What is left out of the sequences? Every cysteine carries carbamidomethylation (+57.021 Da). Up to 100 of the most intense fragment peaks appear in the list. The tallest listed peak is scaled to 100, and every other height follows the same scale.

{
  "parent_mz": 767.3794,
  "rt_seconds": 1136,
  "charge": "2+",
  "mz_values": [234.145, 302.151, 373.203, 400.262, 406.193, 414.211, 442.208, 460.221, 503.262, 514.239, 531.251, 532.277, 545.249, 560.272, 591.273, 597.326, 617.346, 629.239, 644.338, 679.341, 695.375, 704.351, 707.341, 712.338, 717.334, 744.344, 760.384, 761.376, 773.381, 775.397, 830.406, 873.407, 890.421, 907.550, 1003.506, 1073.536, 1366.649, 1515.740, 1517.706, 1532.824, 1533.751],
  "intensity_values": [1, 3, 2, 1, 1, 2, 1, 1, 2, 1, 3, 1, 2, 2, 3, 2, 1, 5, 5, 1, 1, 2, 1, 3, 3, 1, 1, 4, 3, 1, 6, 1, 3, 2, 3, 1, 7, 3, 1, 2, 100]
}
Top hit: PGFASALEGLNAGDSK
Est. probability: 0.99
Next best: none close
Formula: C66H104N18O24
Calculated monoisotopic mass: 1532.7471 Da
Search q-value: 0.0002
Protein match: Trigger factor (tig, B2UQZ3)
Measured neutral mass: 1532.744 Da
Termini: one end was not made by the enzyme
Order taken from the database: P1-F3, A4-S5, N11-A12, G13-D14, S15-K16
Annotated peaks:
y2	234.145
b3	302.151
y4	406.193
b5-H2O	442.208
b5	460.221
a6	503.262
b6	531.251
y6	591.273
b7	644.338
y7	704.351
y8-NH3	744.344
y8	761.376
b8	773.381
b9	830.406
y9-NH3	873.407
y9	890.421
y10	1003.506
precursor	1533.751

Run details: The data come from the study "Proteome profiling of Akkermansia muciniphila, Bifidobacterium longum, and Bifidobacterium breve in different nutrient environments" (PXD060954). Sample: Akkermansia muciniphila ATCC BAA-835. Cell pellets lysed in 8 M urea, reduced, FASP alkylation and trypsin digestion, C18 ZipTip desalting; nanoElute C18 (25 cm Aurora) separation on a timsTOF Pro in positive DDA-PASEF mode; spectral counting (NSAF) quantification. Experimental condition: strain: ATCC BAA-835; treatment: monoculture; medium: BHI base medium; material: cell pellet; time: 24 h. The digestion used trypsin. Acquired on timsTOF Pro.